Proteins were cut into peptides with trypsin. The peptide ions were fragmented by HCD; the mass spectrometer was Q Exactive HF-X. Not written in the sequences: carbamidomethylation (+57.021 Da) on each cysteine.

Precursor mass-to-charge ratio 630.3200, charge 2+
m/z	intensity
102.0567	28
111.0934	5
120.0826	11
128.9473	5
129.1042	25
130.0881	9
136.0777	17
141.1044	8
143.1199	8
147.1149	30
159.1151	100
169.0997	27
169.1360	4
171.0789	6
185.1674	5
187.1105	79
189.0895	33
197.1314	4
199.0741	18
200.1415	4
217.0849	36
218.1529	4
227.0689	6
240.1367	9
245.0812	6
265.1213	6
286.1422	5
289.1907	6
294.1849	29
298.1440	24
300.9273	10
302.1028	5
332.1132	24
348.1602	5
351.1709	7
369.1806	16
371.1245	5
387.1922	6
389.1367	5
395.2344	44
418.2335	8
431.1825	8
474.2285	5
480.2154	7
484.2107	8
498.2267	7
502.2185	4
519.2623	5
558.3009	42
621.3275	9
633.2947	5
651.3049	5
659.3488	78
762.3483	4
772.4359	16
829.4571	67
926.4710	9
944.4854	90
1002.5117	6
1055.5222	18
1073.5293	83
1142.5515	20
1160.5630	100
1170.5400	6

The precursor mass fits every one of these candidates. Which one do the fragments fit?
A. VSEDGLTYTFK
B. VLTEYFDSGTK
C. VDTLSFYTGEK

Pick A, VSEDGLTYTFK. Matched ions (b and y): 12 for A, 2 for B and 3 for C.

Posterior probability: 99%
Ions assigned:
mz,ion
147.1149,y1
294.1849,y2
395.2344,y3
558.3009,y4
659.3488,y5
772.4359,y6
829.4571,y7
944.4854,y8
1073.5293,y9
1160.5630,y10
187.1105,b2
431.1825,b4
129.1042,y1-H2O
130.0881,y1-NH3
926.4710,y8-H2O
1055.5222,y9-H2O
1142.5515,y10-H2O
169.0997,b2-H2O
298.1440,b3-H2O
159.1151,a2
189.0895,internal-SE-CO
199.0741,internal-SE-H2O
217.0849,internal-SE
227.0689,internal-ED-H2O
245.0812,internal-ED
265.1213,internal-TY
286.1422,internal-DGL
302.1028,internal-EDG
332.1132,internal-SED
387.1922,internal-DGLT
389.1367,internal-SEDG
102.0567,Imm-E
120.0826,Imm-F
136.0777,Imm-Y